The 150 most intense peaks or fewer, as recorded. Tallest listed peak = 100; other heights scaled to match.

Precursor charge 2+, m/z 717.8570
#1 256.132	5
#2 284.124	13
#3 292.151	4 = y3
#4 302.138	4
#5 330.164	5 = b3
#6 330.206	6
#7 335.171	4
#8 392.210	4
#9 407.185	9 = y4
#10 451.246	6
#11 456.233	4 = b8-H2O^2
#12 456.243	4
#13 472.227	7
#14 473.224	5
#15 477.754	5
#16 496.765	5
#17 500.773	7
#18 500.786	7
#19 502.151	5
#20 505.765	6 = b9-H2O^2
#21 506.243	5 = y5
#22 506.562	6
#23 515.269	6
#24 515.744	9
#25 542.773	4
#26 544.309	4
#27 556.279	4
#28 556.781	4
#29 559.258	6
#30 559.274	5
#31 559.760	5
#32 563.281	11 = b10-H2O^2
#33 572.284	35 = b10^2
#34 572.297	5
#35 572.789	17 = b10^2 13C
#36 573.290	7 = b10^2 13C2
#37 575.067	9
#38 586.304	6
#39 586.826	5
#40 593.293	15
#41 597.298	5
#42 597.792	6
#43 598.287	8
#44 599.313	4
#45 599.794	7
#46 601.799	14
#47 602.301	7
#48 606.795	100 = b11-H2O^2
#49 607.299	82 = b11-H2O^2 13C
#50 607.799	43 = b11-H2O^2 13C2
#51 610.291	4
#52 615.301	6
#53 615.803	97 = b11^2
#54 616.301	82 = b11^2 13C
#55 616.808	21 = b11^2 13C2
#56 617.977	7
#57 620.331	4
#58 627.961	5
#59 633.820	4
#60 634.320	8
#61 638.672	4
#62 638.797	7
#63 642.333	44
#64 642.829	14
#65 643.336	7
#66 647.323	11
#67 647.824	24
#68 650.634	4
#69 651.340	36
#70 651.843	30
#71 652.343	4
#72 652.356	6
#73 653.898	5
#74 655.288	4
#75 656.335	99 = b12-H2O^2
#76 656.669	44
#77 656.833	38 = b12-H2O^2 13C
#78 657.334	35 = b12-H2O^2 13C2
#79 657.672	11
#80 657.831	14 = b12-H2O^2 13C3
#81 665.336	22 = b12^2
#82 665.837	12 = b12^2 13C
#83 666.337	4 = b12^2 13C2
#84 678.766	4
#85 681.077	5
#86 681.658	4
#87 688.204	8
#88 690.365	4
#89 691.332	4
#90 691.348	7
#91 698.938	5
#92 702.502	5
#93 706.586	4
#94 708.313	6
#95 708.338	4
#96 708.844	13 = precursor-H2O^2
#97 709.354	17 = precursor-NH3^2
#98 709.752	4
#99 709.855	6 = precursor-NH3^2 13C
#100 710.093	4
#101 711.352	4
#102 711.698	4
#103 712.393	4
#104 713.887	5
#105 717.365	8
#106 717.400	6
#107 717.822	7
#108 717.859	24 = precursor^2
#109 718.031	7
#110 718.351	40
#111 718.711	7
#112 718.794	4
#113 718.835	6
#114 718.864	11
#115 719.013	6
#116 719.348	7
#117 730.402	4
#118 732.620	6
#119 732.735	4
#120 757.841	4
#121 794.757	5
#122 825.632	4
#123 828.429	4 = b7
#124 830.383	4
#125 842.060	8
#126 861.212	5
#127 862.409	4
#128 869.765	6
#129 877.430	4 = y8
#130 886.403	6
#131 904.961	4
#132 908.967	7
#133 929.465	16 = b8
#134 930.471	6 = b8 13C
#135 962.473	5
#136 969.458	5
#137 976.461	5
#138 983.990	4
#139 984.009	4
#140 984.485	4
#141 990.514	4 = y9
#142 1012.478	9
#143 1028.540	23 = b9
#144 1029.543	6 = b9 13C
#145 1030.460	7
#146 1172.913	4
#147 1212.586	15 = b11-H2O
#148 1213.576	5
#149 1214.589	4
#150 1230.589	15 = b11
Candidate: SIEDLRNTVDSVS [99%]
Mods: none; Calculated mass: 1433.6998 Da; Mass error: -0.2 ppm; Matched intensity: 52%; Backbone bonds with an ion: 9 of 12; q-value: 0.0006; Protein: Fibrinogen beta chain (FGB, P02676); Protein positions: 103-115; Organism: Bos taurus; Precursor neutral mass: 1433.699 Da; Specificity: one end was not made by the enzyme

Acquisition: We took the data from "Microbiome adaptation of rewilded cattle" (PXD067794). Organism(s): Bos taurus. Experimental condition: material: feces; setting: rewilded free-ranging herd, forest and coastal foraging; extract: microbial cell protein, in-gel tryptic digest. Peptides were generated by digestion with trypsin. The mass spectrometer used for acquisition was timsTOF Pro.